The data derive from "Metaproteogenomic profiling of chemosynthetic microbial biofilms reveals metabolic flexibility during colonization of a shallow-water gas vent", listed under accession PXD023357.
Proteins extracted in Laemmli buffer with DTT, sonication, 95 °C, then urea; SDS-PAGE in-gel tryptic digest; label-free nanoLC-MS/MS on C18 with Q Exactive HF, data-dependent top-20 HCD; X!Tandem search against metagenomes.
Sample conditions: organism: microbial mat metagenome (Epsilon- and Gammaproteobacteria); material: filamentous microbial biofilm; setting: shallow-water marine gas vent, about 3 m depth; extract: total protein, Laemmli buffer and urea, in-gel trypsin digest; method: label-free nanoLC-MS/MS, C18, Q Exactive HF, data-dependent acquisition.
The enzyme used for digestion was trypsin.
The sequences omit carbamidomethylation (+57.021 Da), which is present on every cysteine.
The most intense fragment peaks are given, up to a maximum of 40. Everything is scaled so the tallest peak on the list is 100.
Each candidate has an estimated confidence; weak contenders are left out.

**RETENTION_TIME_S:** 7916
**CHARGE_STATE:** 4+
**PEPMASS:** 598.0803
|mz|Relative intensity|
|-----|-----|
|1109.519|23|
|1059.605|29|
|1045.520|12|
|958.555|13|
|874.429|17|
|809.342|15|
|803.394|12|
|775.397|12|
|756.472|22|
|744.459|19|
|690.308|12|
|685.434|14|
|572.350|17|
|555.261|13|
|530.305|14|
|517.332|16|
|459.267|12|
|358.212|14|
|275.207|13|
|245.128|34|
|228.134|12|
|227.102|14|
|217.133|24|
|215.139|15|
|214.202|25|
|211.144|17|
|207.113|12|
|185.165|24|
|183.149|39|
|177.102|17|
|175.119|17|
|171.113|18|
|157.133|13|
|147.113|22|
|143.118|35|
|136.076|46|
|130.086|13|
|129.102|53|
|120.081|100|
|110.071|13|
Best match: FPIPGKEDYIAVTDVNLEIKK
Conf.: 90%
Matched intensity: 63% | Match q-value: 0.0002 | Order taken from the database: F1-P2, P4-V12, D14-V15, N16-L17, E18-I19
Ion assignments: [(120.081, "F immonium"), (129.102, "y1-H2O"), (130.086, "y1-NH3"), (136.076, "Y immonium"), (143.118, "internal-AV-CO"), (147.113, "y1"), (171.113, "internal-AV"), (183.149, "internal-PI-CO"), (211.144, "internal-PI"), (217.133, "a2"), (228.134, "internal-NL"), (245.128, "b2"), (275.207, "y2"), (358.212, "b3"), (517.332, "y4"), (530.305, "y9++"), (690.308, "internal-PGKEDY"), (744.459, "y6"), (958.555, "y8"), (1059.605, "y9")]